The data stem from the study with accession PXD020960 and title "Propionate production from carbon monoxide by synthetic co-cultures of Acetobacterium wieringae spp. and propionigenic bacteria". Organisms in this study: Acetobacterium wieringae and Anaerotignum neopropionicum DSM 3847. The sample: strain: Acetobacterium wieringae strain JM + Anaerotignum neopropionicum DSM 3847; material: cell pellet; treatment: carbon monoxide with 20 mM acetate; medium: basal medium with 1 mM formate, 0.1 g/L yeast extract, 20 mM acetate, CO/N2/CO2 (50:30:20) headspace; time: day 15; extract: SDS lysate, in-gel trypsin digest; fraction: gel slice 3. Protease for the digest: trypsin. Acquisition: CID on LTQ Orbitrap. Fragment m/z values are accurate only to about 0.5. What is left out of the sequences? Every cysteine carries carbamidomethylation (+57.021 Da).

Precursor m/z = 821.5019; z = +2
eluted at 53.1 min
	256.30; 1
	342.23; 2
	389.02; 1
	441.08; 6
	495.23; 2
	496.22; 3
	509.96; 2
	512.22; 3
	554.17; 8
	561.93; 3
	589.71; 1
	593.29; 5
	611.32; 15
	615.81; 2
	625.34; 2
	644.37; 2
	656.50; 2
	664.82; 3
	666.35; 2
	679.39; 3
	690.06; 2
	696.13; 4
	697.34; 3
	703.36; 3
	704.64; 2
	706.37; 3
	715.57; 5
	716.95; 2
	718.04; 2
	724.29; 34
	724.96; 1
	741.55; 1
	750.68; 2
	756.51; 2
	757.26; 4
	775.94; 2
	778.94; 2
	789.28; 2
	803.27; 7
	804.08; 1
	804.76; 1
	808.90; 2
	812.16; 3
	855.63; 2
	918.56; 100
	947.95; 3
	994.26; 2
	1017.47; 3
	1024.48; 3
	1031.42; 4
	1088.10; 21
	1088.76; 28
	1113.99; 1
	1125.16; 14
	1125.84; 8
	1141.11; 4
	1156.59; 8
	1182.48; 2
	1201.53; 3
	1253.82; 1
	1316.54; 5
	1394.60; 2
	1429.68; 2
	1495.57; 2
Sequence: VILDIGIPIM[Oxidation]SLITK
Estimated confidence: 0.99
Modified residues: oxidation on M10
Chemical formula: C76H136N16O21S
Monoisotopic mass: 1640.9787 Da
Source protein: Helix-turn-helix domain-containing protein (FXB42_07520, A0A5D0WPY3)
Species: Acetobacterium wieringae
Neutral mass: 1640.989 Da
Order taken from the database: V1-I2, P8-I13
Ion assignments: 918.56 -> y8+; 1031.42 -> y9+ +I; 1201.53 -> y11+ +IG; 1316.54 -> y12+ +D; 1429.68 -> y13+ +L; 441.08 -> b4+; 554.17 -> b5+ +I; 611.32 -> b6+ +G; 724.29 -> b7+ +I; 1394.60 -> b13+; 1495.57 -> b14+ +T; 593.29 -> b6-H2O+